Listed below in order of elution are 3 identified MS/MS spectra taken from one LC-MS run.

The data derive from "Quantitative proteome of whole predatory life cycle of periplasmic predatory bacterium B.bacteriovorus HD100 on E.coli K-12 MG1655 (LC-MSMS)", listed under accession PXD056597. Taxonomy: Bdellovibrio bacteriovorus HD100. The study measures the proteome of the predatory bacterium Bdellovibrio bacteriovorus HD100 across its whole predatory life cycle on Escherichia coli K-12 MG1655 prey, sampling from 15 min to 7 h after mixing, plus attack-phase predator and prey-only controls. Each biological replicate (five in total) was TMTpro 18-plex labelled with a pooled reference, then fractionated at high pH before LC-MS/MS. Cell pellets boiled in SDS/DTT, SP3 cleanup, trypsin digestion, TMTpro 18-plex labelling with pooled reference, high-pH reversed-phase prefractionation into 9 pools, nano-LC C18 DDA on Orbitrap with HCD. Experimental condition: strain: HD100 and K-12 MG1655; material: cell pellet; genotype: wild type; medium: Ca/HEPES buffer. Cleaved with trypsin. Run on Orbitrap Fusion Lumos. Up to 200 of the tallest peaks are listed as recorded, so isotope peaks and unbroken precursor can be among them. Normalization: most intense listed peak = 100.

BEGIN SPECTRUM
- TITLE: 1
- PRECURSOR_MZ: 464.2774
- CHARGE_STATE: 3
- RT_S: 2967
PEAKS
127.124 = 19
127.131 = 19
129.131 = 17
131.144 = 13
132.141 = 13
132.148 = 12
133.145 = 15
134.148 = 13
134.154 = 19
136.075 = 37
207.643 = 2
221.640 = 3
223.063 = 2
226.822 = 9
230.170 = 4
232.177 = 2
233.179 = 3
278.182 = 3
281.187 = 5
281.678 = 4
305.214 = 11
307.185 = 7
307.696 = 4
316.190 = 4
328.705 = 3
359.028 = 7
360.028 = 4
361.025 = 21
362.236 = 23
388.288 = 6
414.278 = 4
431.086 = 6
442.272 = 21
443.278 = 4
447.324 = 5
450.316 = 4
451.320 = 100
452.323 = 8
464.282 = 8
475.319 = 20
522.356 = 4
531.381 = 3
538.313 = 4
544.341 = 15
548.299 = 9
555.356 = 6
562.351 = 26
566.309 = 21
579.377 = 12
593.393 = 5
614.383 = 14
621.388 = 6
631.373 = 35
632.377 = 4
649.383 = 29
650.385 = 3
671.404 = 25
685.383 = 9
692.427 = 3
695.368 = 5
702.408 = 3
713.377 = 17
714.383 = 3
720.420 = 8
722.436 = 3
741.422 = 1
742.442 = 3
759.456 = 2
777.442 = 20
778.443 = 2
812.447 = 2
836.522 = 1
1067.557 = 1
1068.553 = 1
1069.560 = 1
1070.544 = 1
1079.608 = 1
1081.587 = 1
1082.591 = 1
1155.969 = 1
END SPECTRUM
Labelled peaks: 451.320 y1 +K(+304.21), 614.383 y2 +Y, 307.696 y2++, 671.404 y3 +G, 742.442 y4 +A, 362.236 b1 +(+304.21)-G, 475.319 b2 +L, 562.351 b3 +S, 649.383 b4 +S, 720.420 b5 +A, 777.442 b6 +G, 812.447 y5-NH3, 544.341 b3-H2O, 631.373 b4-H2O, 702.408 b5-H2O, 447.324 a2, 621.388 a4, 692.427 a5, 136.075 immonium Y, 305.214 intact tag, 127.124 reporter ion, 127.131 reporter ion, 129.131 reporter ion, 131.144 reporter ion, 132.141 reporter ion, 132.148 reporter ion, 133.145 reporter ion, 134.148 reporter ion, 134.154 reporter ion, 452.323 y1 M+1, 632.377 b4-H2O M+1, 650.385 b4 M+1, 778.443 b6 M+1
Best match: (+304.21)-GLSSAGYK(+304.21)
Confidence in the match: 0.99
Alternatives: n/a
Chemical formula: C50[13C]14H105N11[15N]4O18 | Calculated monoisotopic mass: 1389.8113 Da | Intensity explained: 69% | Protein match: UDP-N-acetylmuramoyl-tripeptide--D-alanyl-D-alanine ligase (murF, Q6MIF5)

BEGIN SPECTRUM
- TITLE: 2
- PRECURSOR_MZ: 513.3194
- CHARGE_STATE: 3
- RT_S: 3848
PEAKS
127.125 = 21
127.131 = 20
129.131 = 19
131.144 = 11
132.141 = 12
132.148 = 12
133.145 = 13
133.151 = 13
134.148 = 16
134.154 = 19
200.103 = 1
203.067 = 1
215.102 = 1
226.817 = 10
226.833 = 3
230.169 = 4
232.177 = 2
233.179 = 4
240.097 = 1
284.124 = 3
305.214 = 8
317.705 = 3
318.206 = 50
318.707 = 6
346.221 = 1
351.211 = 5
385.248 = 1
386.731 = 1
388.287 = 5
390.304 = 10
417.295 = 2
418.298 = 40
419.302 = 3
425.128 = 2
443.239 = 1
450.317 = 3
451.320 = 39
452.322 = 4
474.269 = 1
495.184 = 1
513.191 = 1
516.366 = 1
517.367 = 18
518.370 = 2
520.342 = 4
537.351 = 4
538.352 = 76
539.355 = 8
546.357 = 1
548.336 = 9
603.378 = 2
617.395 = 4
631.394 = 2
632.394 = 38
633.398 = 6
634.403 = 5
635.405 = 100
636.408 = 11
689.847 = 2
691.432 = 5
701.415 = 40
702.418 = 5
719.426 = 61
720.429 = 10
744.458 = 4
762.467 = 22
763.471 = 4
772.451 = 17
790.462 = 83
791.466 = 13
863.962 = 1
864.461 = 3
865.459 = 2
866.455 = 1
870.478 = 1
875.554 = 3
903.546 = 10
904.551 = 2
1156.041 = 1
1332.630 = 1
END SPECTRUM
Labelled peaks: 451.320 y1 +K(+304.21), 538.352 y2 +S, 635.405 y3 +P, 318.206 y3++, 418.298 b1 +(+304.21)-I, 517.367 b2 +V, 632.394 b3 +D, 719.426 b4 +S, 790.462 b5 +A, 903.546 b6 +L, 520.342 y2-H2O, 617.395 y3-H2O, 701.415 b4-H2O, 772.451 b5-H2O, 390.304 a1, 691.432 a4, 762.467 a5, 875.554 a6, 203.067 internal DS, 215.102 internal VD, 305.214 intact tag, 127.125 reporter ion, 127.131 reporter ion, 129.131 reporter ion, 131.144 reporter ion, 132.141 reporter ion, 132.148 reporter ion, 133.145 reporter ion, 133.151 reporter ion, 134.148 reporter ion, 134.154 reporter ion, 318.707 y3++ M+1, 419.302 b1 M+1, 452.322 y1 M+1, 518.370 b2 M+1, 539.355 y2 M+1, 633.398 b3 M+1, 636.408 y3 M+1, 702.418 b4-H2O M+1, 720.429 b4 M+1, 763.471 a5 M+1, 791.466 b5 M+1, 904.551 b6 M+1
Best match: (+304.21)-IVDSALPSK(+304.21)
Confidence in the match: 0.99
Alternatives: n/a
Chemical formula: C57[13C]14H122N12[15N]4O20 | Calculated monoisotopic mass: 1536.9372 Da | Intensity explained: 90% | Protein match: D-alanine--D-alanine ligase (ddl, Q6MQ94)

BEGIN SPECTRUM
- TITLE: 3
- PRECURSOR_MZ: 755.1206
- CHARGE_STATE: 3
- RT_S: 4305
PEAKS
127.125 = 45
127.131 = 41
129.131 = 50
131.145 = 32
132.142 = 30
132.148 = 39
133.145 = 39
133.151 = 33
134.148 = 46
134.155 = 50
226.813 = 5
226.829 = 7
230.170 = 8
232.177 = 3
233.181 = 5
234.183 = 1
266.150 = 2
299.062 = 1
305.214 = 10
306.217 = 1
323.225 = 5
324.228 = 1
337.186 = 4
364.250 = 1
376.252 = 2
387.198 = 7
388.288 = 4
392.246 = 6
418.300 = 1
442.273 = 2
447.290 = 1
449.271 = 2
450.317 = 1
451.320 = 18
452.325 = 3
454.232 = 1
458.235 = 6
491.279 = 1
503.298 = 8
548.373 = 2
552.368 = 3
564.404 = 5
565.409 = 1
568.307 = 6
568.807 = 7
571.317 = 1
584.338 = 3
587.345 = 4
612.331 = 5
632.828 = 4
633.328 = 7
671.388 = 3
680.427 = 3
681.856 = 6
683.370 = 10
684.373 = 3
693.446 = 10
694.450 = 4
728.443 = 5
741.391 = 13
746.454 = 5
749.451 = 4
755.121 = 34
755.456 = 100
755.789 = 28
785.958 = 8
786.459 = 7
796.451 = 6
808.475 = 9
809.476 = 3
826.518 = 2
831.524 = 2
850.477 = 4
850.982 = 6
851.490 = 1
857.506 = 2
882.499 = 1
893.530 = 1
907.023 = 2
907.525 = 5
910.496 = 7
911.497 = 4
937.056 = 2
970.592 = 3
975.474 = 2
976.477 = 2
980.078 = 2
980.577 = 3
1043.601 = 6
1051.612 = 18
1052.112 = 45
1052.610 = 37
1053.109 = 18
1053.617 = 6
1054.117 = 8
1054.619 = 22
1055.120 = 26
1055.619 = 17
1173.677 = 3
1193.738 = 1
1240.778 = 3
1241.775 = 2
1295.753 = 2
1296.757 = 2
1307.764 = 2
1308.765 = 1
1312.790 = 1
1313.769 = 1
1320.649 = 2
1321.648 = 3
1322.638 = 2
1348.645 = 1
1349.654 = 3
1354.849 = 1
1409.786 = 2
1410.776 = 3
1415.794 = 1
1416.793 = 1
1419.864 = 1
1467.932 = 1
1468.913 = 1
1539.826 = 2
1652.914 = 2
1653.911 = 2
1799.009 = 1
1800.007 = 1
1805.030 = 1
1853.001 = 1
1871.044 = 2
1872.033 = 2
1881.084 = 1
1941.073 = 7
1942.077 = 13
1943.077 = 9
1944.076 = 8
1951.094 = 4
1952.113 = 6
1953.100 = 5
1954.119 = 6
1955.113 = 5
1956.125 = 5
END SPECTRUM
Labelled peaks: 451.320 y1 +K(+304.21), 564.404 y2 +L, 693.446 y3 +E, 808.475 y4 +D, 1240.778 y5 +K(+304.21), 826.518 y9++, 392.246 b1 +(+304.21)-S, 449.271 b2 +G, 612.331 b3 +Y, 683.370 b4 +A, 796.451 b5 +L, 910.496 b6 +N, 728.443 b8++ +LK(+304.21), 785.958 b9++ +D, 850.477 b10++ +E, 907.023 b11++ +L, 364.250 a1, 584.338 a3, 882.499 a6, 749.451 precursor-NH3+++, 755.121 precursor+++, 305.214 intact tag, 127.125 reporter ion, 127.131 reporter ion, 129.131 reporter ion, 131.145 reporter ion, 132.142 reporter ion, 132.148 reporter ion, 133.145 reporter ion, 133.151 reporter ion, 134.148 reporter ion, 134.155 reporter ion, 306.217 intact tag M+1, 452.325 y1 M+1, 565.409 y2 M+1, 684.373 b4 M+1, 694.450 y3 M+1, 786.459 b9++ M+1, 809.476 y4 M+1, 850.982 b10++ M+1, 851.490 b10++ M+2, 911.497 b6 M+1, 1241.775 y5 M+1
Best match: (+304.21)-SGYALNLK(+304.21)DELK(+304.21)
Confidence in the match: 0.99
Alternatives: n/a
Chemical formula: C84[13C]21H174N18[15N]6O29 | Calculated monoisotopic mass: 2262.3405 Da | Intensity explained: 49% | Protein match: Imidazolonepropionase (hutI, Q6MJP9)